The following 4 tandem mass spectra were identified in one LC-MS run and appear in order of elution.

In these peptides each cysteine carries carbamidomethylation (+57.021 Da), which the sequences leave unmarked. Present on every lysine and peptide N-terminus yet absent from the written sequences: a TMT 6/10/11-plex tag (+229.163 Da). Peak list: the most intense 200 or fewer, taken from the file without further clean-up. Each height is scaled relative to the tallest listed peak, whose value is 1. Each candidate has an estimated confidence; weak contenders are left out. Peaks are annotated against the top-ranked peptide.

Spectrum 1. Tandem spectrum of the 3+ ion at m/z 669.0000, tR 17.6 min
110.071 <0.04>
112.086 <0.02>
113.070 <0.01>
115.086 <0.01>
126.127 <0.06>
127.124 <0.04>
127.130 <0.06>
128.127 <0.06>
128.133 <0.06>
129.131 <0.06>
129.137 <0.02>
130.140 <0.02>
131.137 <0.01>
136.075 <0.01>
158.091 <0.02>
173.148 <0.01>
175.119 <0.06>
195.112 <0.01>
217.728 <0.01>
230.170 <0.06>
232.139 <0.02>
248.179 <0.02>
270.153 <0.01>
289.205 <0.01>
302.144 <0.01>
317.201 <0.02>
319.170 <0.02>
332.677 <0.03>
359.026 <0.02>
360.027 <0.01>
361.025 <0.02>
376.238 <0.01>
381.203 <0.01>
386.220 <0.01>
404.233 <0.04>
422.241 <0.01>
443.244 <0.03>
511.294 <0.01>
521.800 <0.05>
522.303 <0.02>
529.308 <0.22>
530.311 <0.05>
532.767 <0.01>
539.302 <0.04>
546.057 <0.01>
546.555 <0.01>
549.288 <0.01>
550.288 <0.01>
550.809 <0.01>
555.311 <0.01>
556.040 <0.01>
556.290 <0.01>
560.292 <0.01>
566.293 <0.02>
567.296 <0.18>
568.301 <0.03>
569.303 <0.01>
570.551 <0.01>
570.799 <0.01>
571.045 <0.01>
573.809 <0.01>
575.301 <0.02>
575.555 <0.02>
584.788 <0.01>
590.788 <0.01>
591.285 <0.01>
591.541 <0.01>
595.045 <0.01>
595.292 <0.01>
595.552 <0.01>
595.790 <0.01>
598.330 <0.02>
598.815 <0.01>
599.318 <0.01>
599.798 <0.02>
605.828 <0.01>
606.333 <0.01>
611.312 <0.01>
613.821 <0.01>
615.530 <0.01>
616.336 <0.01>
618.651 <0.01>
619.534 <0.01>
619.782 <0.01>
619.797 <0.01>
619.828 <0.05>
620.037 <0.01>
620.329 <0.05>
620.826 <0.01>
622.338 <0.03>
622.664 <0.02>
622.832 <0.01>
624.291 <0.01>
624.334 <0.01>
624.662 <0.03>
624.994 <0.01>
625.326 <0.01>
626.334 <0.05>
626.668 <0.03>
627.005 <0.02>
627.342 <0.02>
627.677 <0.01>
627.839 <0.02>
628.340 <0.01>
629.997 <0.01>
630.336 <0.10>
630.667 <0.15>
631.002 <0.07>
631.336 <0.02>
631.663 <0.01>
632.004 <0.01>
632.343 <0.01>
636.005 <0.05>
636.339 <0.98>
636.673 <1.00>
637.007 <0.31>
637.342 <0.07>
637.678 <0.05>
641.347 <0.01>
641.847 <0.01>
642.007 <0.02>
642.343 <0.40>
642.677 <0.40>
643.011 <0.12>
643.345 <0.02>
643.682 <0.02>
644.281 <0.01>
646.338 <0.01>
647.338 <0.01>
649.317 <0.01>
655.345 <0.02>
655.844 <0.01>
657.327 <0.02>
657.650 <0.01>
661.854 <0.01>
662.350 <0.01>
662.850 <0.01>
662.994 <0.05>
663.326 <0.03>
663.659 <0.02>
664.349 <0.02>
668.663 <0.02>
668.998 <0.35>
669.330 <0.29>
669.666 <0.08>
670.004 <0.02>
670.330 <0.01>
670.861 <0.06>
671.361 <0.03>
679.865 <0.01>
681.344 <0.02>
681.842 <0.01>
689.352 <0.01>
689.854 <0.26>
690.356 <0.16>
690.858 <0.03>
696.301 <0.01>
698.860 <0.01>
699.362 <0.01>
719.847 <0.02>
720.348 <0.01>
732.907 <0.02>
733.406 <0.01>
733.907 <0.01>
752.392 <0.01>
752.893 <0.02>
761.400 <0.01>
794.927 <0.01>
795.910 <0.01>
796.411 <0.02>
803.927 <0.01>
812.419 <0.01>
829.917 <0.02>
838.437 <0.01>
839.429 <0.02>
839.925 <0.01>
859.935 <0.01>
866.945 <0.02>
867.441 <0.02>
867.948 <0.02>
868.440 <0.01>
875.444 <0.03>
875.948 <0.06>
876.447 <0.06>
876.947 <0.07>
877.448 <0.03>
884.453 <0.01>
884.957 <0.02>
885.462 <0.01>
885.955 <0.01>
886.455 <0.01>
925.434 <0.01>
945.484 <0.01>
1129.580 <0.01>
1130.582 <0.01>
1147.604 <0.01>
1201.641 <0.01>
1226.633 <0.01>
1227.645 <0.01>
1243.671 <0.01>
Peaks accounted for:
175.119  y1
232.139  y2
319.170  y3
529.308  y5
696.301  y6
719.847  y13^2+
317.201  b1
404.233  b2
567.296  b3
664.349  b4
761.400  b5
945.484  b7
619.828  b9^2+
655.345  b10^2+
158.091  y1-NH3
302.144  y3-NH3
511.294  y5-H2O
598.330  y6-H3PO4
573.809  y11-H3PO4^2+
1243.671  y12-H3PO4
622.338  y12-H3PO4^2+
670.861  y13-H3PO4^2+
752.392  y14-H3PO4^2+
795.910  y15-H3PO4^2+
386.220  b2-H2O
549.288  b3-H2O
646.338  b4-H2O
532.767  b8-H2O^2+
611.312  b9-NH3^2+
689.854  b11-H3PO4^2+
794.927  b13-H3PO4^2+
838.437  b14-H3PO4^2+
866.945  b15-H3PO4^2+
289.205  a1
376.238  a2
539.302  a3
733.406  a5
636.339  precursor-H3PO4^3+
662.994  precursor-H2O^3+
668.998  precursor^3+
195.112  PP internal
575.301  PPSHR internal
110.071  imm H
112.086  imm R-NH3
136.075  imm Y
230.170  whole tag
126.127  reporter
127.124  reporter
127.130  reporter
128.127  reporter
128.133  reporter
129.131  reporter
129.137  reporter
130.140  reporter
131.137  reporter
530.311  y5 isotope
568.301  b3 isotope
569.303  b3 2nd isotope
620.329  b9^2+ isotope
620.826  b9^2+ 2nd isotope
636.673  precursor-H3PO4^3+ isotope
637.007  precursor-H3PO4^3+ 2nd isotope
637.342  precursor-H3PO4^3+ 3rd isotope
647.338  b4-H2O isotope
655.844  b10^2+ isotope
663.326  precursor-H2O^3+ isotope
663.659  precursor-H2O^3+ 2nd isotope
669.330  precursor^3+ isotope
669.666  precursor^3+ 2nd isotope
670.004  precursor^3+ 3rd isotope
671.361  y13-H3PO4^2+ isotope
690.356  b11-H3PO4^2+ isotope
690.858  b11-H3PO4^2+ 2nd isotope
720.348  y13^2+ isotope
752.893  y14-H3PO4^2+ isotope
867.441  b15-H3PO4^2+ isotope
867.948  b15-H3PO4^2+ 2nd isotope
Top candidate: SSYPPPSHRAS(+79.97)PLSGR
Estimated confidence: 0.99
Cleavages seen: 12 of 15
Protein's organism: Danio rerio

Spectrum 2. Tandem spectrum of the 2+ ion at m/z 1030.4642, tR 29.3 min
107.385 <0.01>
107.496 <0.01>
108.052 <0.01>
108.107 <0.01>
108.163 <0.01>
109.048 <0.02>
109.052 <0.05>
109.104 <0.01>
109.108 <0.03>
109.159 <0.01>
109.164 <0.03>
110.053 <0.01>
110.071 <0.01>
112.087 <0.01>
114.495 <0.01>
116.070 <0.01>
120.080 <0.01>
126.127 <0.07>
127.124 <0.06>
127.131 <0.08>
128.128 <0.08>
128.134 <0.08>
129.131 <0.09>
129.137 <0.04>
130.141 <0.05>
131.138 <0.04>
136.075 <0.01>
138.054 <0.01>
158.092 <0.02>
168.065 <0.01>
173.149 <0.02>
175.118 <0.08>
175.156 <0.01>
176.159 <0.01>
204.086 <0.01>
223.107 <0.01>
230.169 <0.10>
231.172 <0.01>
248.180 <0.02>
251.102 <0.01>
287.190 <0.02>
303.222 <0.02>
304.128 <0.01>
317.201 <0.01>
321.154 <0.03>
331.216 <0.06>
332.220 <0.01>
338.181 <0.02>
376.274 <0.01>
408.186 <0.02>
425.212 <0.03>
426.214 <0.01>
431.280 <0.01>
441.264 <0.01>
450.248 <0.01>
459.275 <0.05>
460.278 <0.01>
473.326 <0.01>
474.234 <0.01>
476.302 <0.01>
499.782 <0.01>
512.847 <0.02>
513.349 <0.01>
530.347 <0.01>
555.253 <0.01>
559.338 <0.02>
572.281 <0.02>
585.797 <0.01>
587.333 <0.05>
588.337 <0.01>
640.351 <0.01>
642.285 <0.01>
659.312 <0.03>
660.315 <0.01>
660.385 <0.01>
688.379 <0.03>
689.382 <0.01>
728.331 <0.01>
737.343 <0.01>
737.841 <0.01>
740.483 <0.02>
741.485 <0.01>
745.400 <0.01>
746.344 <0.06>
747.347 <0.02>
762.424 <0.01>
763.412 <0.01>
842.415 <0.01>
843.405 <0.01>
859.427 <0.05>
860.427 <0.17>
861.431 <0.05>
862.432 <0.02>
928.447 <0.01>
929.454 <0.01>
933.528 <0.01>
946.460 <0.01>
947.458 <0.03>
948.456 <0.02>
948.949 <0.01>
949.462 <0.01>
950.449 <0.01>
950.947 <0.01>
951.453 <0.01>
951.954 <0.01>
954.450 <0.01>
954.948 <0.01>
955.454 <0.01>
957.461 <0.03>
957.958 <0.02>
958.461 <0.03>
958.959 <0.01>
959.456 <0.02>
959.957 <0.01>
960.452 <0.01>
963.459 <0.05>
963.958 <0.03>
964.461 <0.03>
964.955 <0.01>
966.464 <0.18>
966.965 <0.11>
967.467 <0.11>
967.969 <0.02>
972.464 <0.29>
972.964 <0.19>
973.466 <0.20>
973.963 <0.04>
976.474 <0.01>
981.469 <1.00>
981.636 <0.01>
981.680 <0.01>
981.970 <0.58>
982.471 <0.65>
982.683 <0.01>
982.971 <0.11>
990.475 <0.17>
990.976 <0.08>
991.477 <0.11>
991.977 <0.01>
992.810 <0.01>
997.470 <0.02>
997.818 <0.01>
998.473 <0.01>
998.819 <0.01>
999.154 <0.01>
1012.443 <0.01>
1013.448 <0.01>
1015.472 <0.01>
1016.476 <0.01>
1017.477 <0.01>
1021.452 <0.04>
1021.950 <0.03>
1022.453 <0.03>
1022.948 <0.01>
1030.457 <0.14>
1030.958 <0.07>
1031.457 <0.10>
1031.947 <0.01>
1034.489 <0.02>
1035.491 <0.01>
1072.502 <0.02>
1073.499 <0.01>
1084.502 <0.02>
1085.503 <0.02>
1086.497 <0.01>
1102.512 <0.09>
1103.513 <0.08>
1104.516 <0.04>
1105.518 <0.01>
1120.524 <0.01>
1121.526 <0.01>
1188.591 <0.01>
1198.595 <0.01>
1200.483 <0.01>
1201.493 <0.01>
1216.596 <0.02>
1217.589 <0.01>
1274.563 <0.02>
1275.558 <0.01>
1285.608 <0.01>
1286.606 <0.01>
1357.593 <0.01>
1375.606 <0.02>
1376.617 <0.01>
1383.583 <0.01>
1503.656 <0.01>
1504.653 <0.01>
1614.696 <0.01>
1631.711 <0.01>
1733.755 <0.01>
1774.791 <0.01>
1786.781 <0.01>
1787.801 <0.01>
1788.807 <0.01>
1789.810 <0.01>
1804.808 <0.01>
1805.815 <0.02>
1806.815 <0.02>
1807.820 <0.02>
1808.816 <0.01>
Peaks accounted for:
175.118  y1
338.181  y2
425.212  y3
572.281  y4
659.312  y5
746.344  y6
859.427  y7
1200.483  y10
331.216  b1
459.275  b2
587.333  b3
688.379  b4
745.400  b5
860.427  b6
947.458  b7
1034.489  b8
158.092  y1-NH3
321.154  y2-NH3
408.186  y3-NH3
555.253  y4-NH3
642.285  y5-NH3
728.331  y6-H2O
928.447  y8-H3PO4
1015.472  y9-H3PO4
1102.512  y10-H3PO4
1274.563  y12-H3PO4
1375.606  y13-H3PO4
1503.656  y14-H3PO4
1631.711  y15-H3PO4
441.264  b2-H2O
842.415  b6-H2O
843.405  b6-NH3
929.454  b7-H2O
1016.476  b8-H2O
1216.596  b10-H3PO4
1383.583  b11-H2O
303.222  a1
431.280  a2
559.338  a3
660.385  a4
981.469  precursor-H3PO4^2+
1021.452  precursor-H2O^2+
1030.457  precursor^2+
223.107  SY-CO internal
251.102  SY internal
112.087  imm R-NH3
120.080  imm F
136.075  imm Y
230.169  whole tag
126.127  reporter
127.124  reporter
127.131  reporter
128.128  reporter
128.134  reporter
129.131  reporter
129.137  reporter
130.141  reporter
131.138  reporter
231.172  whole tag isotope
332.220  b1 isotope
426.214  y3 isotope
460.278  b2 isotope
588.337  b3 isotope
660.315  y5 isotope
689.382  b4 isotope
747.347  y6 isotope
861.431  b6 isotope
862.432  b6 2nd isotope
948.456  b7 isotope
949.462  b7 2nd isotope
981.970  precursor-H3PO4^2+ isotope
982.471  precursor-H3PO4^2+ 2nd isotope
982.971  precursor-H3PO4^2+ 3rd isotope
1017.477  b8-H2O isotope
1021.950  precursor-H2O^2+ isotope
1022.453  precursor-H2O^2+ 2nd isotope
1022.948  precursor-H2O^2+ 3rd isotope
1030.958  precursor^2+ isotope
1031.457  precursor^2+ 2nd isotope
1035.491  b8 isotope
1103.513  y10-H3PO4 isotope
1104.516  y10-H3PO4 2nd isotope
1105.518  y10-H3PO4 3rd isotope
1201.493  y10 isotope
1275.558  y12-H3PO4 isotope
1376.617  y13-H3PO4 isotope
1504.653  y14-H3PO4 isotope
Top candidate: TQQTGDSSS(+79.97)ISSFSYR
Estimated confidence: 0.98
Cleavages seen: 15 of 15
Protein's organism: Danio rerio

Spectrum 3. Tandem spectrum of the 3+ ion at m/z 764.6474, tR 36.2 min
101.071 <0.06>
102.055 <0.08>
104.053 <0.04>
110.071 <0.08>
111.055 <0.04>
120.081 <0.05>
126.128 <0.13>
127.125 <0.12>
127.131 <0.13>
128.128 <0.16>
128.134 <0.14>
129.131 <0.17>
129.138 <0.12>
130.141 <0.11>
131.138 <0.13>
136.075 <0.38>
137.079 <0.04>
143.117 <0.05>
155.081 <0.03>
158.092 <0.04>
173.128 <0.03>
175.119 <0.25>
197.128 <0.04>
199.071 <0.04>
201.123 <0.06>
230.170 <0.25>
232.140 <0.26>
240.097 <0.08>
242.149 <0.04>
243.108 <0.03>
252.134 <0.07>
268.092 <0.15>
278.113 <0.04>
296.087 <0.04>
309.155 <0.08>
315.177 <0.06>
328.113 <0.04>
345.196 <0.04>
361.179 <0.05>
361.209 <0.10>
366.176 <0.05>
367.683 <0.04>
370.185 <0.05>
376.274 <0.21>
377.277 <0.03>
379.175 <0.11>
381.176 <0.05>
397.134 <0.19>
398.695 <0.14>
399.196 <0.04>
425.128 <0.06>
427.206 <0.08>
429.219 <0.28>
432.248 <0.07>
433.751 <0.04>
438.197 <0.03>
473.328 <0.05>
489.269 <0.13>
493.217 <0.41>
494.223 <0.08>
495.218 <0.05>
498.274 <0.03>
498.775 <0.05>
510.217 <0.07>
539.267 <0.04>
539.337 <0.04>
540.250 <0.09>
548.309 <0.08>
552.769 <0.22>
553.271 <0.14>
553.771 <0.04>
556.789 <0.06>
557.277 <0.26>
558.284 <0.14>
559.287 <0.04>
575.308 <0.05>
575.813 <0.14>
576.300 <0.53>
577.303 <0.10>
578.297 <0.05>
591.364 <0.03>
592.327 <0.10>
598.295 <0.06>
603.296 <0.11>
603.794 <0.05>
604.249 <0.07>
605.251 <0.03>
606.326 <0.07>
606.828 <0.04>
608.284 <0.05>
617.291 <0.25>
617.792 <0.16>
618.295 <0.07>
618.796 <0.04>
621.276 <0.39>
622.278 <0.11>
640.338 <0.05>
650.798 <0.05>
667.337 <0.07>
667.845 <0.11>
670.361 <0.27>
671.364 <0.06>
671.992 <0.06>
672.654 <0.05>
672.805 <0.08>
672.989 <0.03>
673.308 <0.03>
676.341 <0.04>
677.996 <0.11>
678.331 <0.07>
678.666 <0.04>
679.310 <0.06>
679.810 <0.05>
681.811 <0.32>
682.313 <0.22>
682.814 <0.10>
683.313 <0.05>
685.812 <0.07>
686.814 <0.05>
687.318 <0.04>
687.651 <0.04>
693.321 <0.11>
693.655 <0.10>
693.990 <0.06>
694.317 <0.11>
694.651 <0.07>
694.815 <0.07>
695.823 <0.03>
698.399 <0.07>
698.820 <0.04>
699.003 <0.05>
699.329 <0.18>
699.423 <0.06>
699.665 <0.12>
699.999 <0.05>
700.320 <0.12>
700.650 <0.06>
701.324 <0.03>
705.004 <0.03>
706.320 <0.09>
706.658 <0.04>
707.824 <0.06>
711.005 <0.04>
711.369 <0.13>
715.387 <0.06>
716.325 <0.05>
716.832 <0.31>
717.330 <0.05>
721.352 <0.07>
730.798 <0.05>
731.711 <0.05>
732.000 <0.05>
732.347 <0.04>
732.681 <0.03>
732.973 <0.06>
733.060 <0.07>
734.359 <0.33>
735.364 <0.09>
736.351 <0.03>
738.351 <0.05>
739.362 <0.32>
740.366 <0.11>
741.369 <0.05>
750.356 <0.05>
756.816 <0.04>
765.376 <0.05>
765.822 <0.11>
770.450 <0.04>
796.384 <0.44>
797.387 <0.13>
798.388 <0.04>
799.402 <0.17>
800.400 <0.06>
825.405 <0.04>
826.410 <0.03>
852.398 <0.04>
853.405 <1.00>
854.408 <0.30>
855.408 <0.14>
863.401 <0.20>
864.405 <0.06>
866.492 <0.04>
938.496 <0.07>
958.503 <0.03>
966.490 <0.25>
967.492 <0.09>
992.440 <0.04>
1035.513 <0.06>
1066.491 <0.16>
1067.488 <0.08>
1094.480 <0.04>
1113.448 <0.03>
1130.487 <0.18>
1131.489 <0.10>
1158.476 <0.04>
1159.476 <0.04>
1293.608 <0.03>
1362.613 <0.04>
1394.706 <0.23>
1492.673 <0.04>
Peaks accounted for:
175.119  y1
232.140  y2
379.175  y3
493.217  y4
621.276  y5
734.359  y6
367.683  y6^2+
863.401  y7
992.440  y8
361.209  b1
432.248  b2
489.269  b3
576.300  b4
739.362  b5
796.384  b6
853.405  b7
966.490  b8
158.092  y1-NH3
315.177  y3-CH4SO
429.219  y4-CH4SO
557.277  y5-CH4SO
604.249  y5-NH3
670.361  y6-CH4SO
799.402  y7-CH4SO
721.352  b5-H2O
1035.513  b9-H3PO4
548.309  a4
711.369  a5
825.405  a7
938.496  a8
242.149  LQ internal
243.108  QN internal
278.113  YGG internal
101.071  imm Q
102.055  imm E
104.053  imm M
136.075  imm Y
230.170  whole tag
126.128  reporter
127.125  reporter
127.131  reporter
128.128  reporter
128.134  reporter
129.131  reporter
129.138  reporter
130.141  reporter
131.138  reporter
137.079  imm Y isotope
494.223  y4 isotope
558.284  y5-CH4SO isotope
559.287  y5-CH4SO 2nd isotope
577.303  b4 isotope
605.251  y5-NH3 isotope
622.278  y5 isotope
671.364  y6-CH4SO isotope
735.364  y6 isotope
740.366  b5 isotope
741.369  b5 2nd isotope
797.387  b6 isotope
798.388  b6 2nd isotope
800.400  y7-CH4SO isotope
826.410  a7 isotope
854.408  b7 isotope
855.408  b7 2nd isotope
864.405  y7 isotope
967.492  b8 isotope
Top candidate: MAGSYGGLS(+79.97)S(+79.97)EELQNM(+15.99)GR
Estimated confidence: 0.99
Cleavages seen: 16 of 17
Protein's organism: Danio rerio

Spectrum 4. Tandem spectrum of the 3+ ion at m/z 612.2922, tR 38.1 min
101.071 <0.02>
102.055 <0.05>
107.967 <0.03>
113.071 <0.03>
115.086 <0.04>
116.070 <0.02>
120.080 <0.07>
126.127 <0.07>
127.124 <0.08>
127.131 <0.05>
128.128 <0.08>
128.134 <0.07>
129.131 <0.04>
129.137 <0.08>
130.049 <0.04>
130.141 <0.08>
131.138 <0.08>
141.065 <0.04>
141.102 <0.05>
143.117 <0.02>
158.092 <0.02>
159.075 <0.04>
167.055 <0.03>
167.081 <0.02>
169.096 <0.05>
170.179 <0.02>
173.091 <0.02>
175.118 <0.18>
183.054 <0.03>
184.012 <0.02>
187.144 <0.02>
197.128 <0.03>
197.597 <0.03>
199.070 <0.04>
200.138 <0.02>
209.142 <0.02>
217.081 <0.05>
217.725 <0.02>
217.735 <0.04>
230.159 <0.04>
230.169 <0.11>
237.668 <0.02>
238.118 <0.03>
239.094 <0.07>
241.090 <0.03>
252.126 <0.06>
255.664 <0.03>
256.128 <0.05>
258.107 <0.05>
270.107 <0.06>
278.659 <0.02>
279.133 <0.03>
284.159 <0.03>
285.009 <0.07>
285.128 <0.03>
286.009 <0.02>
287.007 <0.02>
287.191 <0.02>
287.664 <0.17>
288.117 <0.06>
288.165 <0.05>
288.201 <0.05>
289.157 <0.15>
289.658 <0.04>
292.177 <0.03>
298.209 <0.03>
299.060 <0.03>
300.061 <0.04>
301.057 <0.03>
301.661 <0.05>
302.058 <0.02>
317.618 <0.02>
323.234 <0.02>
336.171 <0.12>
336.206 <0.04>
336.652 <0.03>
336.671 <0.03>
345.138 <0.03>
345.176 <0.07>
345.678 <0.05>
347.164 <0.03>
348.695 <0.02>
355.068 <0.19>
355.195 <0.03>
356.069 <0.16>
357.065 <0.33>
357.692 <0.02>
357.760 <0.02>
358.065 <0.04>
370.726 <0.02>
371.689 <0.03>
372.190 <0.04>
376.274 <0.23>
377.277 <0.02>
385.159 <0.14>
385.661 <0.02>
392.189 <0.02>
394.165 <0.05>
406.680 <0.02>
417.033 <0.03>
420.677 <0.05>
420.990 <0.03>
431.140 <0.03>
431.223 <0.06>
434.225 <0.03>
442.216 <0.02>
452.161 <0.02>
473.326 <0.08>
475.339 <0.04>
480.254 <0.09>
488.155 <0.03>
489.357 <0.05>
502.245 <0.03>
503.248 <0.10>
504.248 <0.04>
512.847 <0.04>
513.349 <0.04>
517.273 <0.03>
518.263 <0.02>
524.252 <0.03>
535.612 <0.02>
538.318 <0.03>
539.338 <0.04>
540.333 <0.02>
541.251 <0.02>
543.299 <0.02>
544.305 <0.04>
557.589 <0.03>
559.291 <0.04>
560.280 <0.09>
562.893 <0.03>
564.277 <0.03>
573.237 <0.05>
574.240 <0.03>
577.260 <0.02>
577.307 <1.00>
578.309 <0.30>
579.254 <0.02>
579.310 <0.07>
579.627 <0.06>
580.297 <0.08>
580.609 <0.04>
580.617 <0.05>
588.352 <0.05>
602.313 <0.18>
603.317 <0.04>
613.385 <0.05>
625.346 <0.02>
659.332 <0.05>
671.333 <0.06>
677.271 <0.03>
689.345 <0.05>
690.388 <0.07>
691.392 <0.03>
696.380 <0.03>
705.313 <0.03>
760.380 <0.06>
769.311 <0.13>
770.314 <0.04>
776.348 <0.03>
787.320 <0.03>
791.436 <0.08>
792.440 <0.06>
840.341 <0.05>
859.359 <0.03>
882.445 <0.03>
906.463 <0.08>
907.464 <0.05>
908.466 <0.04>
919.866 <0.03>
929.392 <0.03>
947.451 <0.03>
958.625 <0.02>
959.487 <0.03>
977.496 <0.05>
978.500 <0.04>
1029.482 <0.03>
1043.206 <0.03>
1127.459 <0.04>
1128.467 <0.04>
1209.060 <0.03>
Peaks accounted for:
175.118  y1
480.254  y4
577.307  y5
289.157  y5^2+
690.388  y6
791.436  y7
906.463  y8
977.496  y9
287.191  b1
434.225  b2
787.320  b5
929.392  b7
158.092  y1-NH3
392.189  y3-NH3
559.291  y5-H2O
560.280  y5-NH3
959.487  y9-H2O
503.248  b3-H3PO4
602.313  b4-H3PO4
689.345  b5-H3PO4
769.311  b5-H2O
760.380  b6-H3PO4
840.341  b6-H2O
1127.459  b9-H2O
579.627  precursor-H3PO4^3+
238.118  PAS-H2O internal
256.128  PAS internal
258.107  AAD internal
270.107  ADT-H2O internal
288.117  ADT internal
345.138  SAAD internal
120.080  imm F
230.169  whole tag
126.127  reporter
127.124  reporter
127.131  reporter
128.128  reporter
128.134  reporter
129.131  reporter
129.137  reporter
130.141  reporter
131.138  reporter
289.658  y5^2+ isotope
504.248  b3-H3PO4 isotope
578.309  y5 isotope
579.310  y5 2nd isotope
603.317  b4-H3PO4 isotope
691.392  y6 isotope
770.314  b5-H2O isotope
792.440  y7 isotope
907.464  y8 isotope
908.466  y8 2nd isotope
978.500  y9 isotope
1128.467  b9-H2O isotope
Top candidate: GM(+15.99)S(+79.97)VSAADTLPASFR
Estimated confidence: 0.99
Cleavages seen: 10 of 14
Protein's organism: Danio rerio

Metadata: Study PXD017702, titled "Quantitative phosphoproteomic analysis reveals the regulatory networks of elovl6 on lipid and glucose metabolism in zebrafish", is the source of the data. Organism of origin: Danio rerio. Sample details: material: liver; extract: IMAC phosphopeptide enrichment; tmt mix: wild type and elovl6 knockout livers. Protein digestion was performed with trypsin. Spectra from Q Exactive Plus, fragmentation method HCD.